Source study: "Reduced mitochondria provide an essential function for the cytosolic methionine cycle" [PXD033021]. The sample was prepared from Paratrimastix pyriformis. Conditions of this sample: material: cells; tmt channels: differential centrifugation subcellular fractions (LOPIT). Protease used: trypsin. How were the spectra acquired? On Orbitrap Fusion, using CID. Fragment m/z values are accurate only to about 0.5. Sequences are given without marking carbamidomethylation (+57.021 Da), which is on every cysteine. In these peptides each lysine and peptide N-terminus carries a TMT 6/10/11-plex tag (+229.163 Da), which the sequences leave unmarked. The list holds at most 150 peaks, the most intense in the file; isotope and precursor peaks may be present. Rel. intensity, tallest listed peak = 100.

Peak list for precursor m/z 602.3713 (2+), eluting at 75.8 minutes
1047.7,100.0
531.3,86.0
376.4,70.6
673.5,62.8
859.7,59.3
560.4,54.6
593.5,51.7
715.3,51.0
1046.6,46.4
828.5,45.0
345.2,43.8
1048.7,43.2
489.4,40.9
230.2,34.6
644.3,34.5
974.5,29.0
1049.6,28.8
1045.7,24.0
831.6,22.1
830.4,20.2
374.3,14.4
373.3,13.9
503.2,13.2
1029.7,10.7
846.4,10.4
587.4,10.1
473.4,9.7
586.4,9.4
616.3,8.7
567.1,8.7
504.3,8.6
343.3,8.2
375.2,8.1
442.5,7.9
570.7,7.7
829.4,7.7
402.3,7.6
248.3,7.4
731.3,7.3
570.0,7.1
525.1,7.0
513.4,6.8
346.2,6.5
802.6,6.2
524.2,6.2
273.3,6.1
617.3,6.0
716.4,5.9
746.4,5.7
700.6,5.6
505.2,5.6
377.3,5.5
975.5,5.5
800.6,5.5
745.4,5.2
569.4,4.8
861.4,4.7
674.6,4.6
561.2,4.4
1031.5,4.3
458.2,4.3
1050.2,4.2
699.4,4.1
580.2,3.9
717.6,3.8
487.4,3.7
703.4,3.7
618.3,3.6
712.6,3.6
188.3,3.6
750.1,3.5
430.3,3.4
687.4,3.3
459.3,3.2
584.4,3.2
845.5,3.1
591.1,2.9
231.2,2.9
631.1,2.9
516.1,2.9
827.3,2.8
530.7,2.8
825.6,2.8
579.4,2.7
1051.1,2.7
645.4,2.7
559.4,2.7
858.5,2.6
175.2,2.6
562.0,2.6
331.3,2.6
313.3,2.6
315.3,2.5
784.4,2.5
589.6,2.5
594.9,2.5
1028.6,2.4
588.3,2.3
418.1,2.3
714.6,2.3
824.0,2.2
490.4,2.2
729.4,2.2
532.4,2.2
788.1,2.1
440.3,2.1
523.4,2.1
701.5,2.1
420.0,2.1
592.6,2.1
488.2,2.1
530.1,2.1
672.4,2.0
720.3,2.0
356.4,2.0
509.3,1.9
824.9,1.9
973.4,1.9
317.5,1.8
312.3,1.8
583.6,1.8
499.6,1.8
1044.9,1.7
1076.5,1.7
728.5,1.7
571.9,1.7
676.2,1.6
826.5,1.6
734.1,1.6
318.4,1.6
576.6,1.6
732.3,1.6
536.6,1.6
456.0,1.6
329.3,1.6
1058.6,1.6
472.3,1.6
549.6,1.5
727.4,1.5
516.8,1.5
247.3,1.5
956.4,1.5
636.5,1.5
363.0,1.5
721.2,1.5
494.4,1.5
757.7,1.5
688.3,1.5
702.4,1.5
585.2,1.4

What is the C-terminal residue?
K, lysine.

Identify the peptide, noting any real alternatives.
DGEIAIK (near certain)

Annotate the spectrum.
376.4 y1 +K, 489.4 y2 +I, 560.4 y3 +A, 673.5 y4 +I, 802.6 y5 +E, 859.7 y6 +G, 345.2 b1 +D, 402.3 b2 +G, 531.3 b3 +E, 644.3 b4 +I, 715.3 b5 +A, 828.5 b6 +I, 374.3 a2, 503.2 a3, 616.3 a4, 593.5 prec-H2O++, 377.3 y1 isotope, 490.4 y2 isotope, 532.4 b3 isotope, 645.4 b4 isotope, 674.6 y4 isotope, 716.4 b5 isotope, 829.4 b6 isotope

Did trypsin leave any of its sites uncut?
Count: 0.

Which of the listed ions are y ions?
y1, y2, y3, y4, y5 and y6.

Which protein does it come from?
Mitochondrial import receptor subunit TOM34 (PAPYR_3291, A0ABQ8UN85), residues 200 to 206.

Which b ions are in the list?
b1, b2, b3, b4, b5 and b6.